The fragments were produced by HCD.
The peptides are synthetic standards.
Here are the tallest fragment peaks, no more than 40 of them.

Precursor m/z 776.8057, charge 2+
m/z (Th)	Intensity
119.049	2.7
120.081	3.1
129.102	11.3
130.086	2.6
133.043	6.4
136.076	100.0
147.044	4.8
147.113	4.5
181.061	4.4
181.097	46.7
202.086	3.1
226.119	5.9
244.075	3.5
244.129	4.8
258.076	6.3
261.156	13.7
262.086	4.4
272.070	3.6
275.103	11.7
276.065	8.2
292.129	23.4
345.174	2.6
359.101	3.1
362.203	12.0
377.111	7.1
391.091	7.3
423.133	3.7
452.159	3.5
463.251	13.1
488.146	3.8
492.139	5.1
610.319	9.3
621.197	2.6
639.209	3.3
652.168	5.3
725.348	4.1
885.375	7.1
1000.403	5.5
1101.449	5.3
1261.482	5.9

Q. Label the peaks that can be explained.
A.
| m/z | ion |
|---|---|
| 120.081 | F immonium |
| 129.102 | y1-18 |
| 130.086 | y1-17 |
| 133.043 | C(cam) immonium |
| 136.076 | Y immonium |
| 147.113 | y1 |
| 244.075 | internal C(cam)T-18 |
| 244.129 | y2-17 |
| 261.156 | y2 |
| 262.086 | internal C(cam)T |
| 275.103 | b2-17 |
| 276.065 | internal DC(cam) |
| 292.129 | b2 |
| 345.174 | y3-17 |
| 359.101 | internal C(cam)TD-18 |
| 362.203 | y3 |
| 377.111 | internal C(cam)TD |
| 391.091 | internal DC(cam)D |
| 423.133 | internal C(cam)DF |
| 452.159 | b3 |
| 463.251 | y4 |
| 492.139 | internal TDC(cam)D |
| 610.319 | y5 |
| 725.348 | y6 |
| 885.375 | y7 |
| 1000.403 | y8 |
| 1101.449 | y9 |
| 1261.482 | y10 |

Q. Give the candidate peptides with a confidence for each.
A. YQC(cam)TDC(cam)DFTTNK
Posterior probability: 99%

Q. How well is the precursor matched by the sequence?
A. Expected m/z 776.8058; deviation -0.1 ppm.